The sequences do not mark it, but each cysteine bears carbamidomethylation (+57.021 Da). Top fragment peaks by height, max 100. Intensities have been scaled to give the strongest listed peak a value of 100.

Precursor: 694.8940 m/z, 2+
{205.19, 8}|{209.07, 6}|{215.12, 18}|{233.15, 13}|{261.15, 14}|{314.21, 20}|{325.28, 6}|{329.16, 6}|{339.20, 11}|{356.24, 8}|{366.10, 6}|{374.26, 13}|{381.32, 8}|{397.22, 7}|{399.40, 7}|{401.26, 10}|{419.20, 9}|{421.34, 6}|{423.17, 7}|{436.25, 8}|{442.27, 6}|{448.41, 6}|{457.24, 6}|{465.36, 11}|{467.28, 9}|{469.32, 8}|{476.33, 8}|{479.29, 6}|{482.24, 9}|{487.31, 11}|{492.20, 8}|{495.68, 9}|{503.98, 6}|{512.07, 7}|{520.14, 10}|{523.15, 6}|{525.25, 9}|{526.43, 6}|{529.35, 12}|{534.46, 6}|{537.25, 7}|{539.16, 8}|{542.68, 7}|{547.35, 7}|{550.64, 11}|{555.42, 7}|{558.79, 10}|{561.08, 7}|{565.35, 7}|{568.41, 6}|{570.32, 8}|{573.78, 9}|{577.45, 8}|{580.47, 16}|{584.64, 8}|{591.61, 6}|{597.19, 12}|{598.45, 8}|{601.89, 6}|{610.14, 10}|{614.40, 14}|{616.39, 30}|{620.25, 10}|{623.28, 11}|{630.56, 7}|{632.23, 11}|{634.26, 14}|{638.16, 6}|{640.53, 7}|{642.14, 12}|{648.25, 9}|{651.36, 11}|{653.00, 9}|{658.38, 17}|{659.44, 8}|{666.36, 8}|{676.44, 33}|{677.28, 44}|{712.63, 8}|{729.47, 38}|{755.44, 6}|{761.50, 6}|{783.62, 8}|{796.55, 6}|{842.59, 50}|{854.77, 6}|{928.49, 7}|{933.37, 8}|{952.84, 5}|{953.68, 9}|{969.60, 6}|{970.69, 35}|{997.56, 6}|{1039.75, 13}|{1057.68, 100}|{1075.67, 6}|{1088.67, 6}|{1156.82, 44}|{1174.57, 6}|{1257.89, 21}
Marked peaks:
| m/z | ion |
|---|---|
| 205.19 | a2 |
| 215.12 | b2-H2O |
| 233.15 | b2 |
| 261.15 | y3 |
| 314.21 | b3-H2O |
| 356.24 | y4-H2O |
| 374.26 | y4 |
| 401.26 | b4-H2O |
| 419.20 | b4 |
| 469.32 | y5-H2O |
| 487.31 | y5 |
| 529.35 | b5-H2O or y10(2+) |
| 547.35 | b5 |
| 616.39 | y6 |
| 729.47 | y7 |
| 755.44 | b7-H2O |
| 842.59 | y8 |
| 970.69 | y9 |
| 997.56 | b9-H2O |
| 1057.68 | y10 |
| 1156.82 | y11 |
| 1257.89 | y12 |
Hits:
#1 MTVSQIIELIGGK (99%)
Mods: none | Monoisotopic mass: 1387.7745 Da | Precursor error: -0.7 ppm | Matched intensity: 41% | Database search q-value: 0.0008 | Precursor neutral mass: 1387.773 Da

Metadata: Experimental condition: run type: fraction series; organism: Candidatus Nanohaloarchaeum antarcticus with Halorubrum lacusprofundi (enrichment co-culture); material: cells (whole cell protein extract); extract: SDS-PAGE gel slice, in-gel trypsin digest; fraction: gel slice 175-315 kDa. Digestion was done with trypsin. MS/MS acquired on Orbitrap Fusion Lumos. Fragment tolerance: 0.5 m/z.